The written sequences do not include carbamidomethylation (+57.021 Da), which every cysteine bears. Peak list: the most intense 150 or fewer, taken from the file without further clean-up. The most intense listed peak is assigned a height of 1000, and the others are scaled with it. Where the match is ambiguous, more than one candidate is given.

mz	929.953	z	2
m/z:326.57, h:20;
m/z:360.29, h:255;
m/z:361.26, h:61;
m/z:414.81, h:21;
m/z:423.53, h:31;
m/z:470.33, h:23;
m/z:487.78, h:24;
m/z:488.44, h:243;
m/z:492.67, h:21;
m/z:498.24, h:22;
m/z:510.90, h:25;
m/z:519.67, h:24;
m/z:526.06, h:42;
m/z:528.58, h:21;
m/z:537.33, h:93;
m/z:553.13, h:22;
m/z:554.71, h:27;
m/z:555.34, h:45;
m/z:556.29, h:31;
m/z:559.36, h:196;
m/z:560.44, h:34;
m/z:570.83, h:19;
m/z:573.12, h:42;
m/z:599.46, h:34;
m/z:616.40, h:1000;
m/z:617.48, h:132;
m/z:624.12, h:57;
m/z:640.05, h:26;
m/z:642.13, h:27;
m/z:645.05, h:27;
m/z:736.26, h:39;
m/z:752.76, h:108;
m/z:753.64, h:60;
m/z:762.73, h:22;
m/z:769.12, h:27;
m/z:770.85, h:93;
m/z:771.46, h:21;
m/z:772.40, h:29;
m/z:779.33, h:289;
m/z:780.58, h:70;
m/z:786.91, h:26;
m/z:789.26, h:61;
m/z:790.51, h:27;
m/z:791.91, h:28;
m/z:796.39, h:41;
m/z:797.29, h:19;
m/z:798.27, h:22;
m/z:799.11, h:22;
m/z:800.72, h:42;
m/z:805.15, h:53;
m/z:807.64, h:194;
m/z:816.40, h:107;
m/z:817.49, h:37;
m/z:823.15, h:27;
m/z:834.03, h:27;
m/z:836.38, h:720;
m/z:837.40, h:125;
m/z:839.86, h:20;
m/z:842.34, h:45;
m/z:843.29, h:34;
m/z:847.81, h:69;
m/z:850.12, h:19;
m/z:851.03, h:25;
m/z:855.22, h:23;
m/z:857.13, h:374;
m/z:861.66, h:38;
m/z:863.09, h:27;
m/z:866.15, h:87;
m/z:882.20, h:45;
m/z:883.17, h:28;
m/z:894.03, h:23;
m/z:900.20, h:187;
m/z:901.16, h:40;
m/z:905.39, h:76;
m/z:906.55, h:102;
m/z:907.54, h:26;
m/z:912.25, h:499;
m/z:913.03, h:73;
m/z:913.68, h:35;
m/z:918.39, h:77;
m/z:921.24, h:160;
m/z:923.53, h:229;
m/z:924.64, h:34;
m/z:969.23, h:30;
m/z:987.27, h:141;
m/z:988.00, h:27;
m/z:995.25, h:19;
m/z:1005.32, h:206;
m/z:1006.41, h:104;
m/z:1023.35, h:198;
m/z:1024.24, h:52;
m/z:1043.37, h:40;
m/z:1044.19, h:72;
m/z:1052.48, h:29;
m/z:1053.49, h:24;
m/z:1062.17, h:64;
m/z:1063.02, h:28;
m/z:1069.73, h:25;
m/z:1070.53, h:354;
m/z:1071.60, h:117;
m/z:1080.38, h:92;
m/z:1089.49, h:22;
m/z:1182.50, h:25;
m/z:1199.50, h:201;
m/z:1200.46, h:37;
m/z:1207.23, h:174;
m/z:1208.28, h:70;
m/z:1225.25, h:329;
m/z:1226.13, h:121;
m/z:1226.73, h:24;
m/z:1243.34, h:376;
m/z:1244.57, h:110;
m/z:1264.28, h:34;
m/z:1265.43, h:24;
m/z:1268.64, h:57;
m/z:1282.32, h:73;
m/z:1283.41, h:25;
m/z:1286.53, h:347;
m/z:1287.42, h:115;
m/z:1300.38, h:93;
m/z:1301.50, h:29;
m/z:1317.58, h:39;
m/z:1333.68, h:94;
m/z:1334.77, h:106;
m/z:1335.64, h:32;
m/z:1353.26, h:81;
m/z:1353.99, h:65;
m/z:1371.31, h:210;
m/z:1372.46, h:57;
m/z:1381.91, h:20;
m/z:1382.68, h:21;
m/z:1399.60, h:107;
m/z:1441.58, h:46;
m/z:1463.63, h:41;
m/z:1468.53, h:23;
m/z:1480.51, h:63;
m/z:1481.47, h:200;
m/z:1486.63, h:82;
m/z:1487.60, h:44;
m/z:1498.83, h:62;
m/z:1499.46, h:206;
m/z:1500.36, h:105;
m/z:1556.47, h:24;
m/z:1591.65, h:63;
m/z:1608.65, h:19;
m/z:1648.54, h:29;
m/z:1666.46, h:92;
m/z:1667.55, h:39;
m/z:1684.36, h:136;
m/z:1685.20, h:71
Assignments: 360.29 = y3+ +GQR | 488.44 = y4+ +Q | 559.36 = y5+ +A | 616.40 = y6+ +G | 779.33 = y7+ +Y | 836.38 = y8+ +G | 923.53 = y9+ +S | 1070.53 = y10+ +F | 1199.50 = y11+ +E | 1286.53 = y12+ +S | 1399.60 = y13+ +L | 1486.63 = y14+ +S | 789.26 = b8+ | 1023.35 = b10+ +FS | 1080.38 = b11+ +G | 1243.34 = b12+ +Y | 1300.38 = b13+ +G | 1499.46 = b15+ +AQ | 905.39 = y9-H2O+ | 1182.50 = y11-NH3+ | 555.34 = b6-H2O+ | 771.46 = b8-H2O+ | 918.39 = b9-H2O+ | 1005.32 = b10-H2O+ | 921.24 = precursor-H2O++ | 361.26 = y3+ isotope | 560.44 = y5+ isotope | 617.48 = y6+ isotope | 837.40 = y8+ isotope | 924.64 = y9+ isotope | 1006.41 = b10-H2O+ isotope | 1024.24 = b10+ isotope | 1071.60 = y10+ isotope | 1200.46 = y11+ isotope | 1287.42 = y12+ isotope | 1301.50 = b13+ isotope | 1487.60 = y14+ isotope | 1500.36 = b15+ isotope
Putative peptide: GTTLSLSEFSGYGAQGQR
Conf.: 99%
Molecular formula: C79H123N23O29; Monoisotopic mass: 1857.8857 Da; Intensity explained: 49%; Bonds covered: 12 of 17; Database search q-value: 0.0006; Neutral mass: 1857.891 Da

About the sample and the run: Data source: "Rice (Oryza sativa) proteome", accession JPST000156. The origin of the sample is Oryza sativa. Conditions of this sample: material: undifferentiated cultured cells; extract: tryptic digest; fraction: IEF fraction 4. The proteins underwent trypsin digestion. Instrument | LTQ Orbitrap. MS2 resolution: low (0.5 m/z tolerance).